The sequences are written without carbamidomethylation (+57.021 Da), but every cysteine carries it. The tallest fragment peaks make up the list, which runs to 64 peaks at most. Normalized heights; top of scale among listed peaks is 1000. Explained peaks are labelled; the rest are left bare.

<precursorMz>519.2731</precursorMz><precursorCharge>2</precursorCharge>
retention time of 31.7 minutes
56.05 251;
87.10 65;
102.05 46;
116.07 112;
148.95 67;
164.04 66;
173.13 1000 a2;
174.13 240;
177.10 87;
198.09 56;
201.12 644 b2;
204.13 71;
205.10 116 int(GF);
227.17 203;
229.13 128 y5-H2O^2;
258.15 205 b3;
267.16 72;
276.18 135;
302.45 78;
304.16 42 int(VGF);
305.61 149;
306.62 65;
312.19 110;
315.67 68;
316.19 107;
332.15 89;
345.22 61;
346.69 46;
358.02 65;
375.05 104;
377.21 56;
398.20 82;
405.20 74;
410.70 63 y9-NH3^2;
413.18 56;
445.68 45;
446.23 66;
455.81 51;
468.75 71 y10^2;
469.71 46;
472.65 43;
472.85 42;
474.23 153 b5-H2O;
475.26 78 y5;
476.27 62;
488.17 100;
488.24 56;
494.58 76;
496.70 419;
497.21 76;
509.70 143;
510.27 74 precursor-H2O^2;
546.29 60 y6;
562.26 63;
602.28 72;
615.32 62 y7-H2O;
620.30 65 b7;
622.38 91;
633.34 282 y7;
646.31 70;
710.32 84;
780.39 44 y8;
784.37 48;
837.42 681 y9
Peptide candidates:
1. TVGFSAGAATR	0.99
Mods: none; Protein match: dolichyl-phosphooligosaccharide-protein glycotransferase (stt3, I3R4Y8); Organism: Haloferax mediterranei; Stretches of unproven order: A8-R11

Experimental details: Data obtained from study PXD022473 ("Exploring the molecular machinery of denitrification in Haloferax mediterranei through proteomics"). Sample source (organism): Haloferax mediterranei ATCC 33500. Conditions of this sample: strain: R-4 (ATCC 33500); material: membrane fraction (detergent micelles); genotype: wild type; treatment: anaerobic with 50 mM nitrate (denitrifying); time: 6 days anaerobic incubation; medium: 20% salt water with 0.5% yeast extract; extract: Triton X-100 solubilised membrane proteins; method: reversed-phase peptide LC, positive ESI QTOF, Auto MS/MS. Protease for the digest: trypsin. The data were collected using CID fragmentation.